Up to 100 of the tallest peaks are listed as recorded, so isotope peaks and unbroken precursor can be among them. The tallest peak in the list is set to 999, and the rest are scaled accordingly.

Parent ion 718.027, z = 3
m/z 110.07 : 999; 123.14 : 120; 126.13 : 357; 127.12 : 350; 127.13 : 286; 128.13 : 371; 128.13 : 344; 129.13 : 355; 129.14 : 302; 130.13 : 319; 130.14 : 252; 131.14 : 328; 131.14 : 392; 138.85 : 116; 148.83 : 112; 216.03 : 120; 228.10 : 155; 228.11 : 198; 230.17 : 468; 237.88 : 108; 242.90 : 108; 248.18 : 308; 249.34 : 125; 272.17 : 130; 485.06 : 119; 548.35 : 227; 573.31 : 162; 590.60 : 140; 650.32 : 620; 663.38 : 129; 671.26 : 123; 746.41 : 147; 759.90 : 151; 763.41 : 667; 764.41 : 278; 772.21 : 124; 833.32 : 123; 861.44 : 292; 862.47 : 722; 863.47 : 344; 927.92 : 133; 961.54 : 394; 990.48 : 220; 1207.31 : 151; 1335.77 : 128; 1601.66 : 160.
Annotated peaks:
548.35	y(3)
663.38	y(4)
650.32	b(3)
763.41	b(4)
862.47	b(5)
961.54	b(6)
746.41	y(5)-CH4SO
861.44	y(6)-CH4SO
990.48	y(7)-CH4SO
110.07	immonium H
230.17	cleaved tag
126.13	reporter ion
127.12	reporter ion
127.13	reporter ion
128.13	reporter ion
128.13	reporter ion
129.13	reporter ion
129.14	reporter ion
130.13	reporter ion
130.14	reporter ion
131.14	reporter ion
131.14	reporter ion
764.41	b(4) isotope
863.47	b(5) isotope
Call: [TMT6plex]-QYELVVHEDM[Oxidation]DTAK[TMT6plex] - 90%
Modifications: a TMT 6/10/11-plex tag on the N-terminus, oxidation on M10 and a TMT 6/10/11-plex tag on K14
Formula: C88[13C]8H152N20[15N]2O31S
Matched intensity: 75%
From protein: NADPH--cytochrome P450 reductase (Por, P37040)
Position in protein: 244-257
Organism: Mus musculus

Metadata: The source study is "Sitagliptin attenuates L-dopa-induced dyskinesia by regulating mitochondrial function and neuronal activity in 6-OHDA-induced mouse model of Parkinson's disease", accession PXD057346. The sample was sourced from Mus musculus. The sample: run type: fraction series; material: striatum; mixed conditions: vehicle + L-dopa and sitagliptin + L-dopa; fraction: fraction 05. Protein cleavage by trypsin. Fragmentation by HCD; spectra measured on Orbitrap Exploris 240.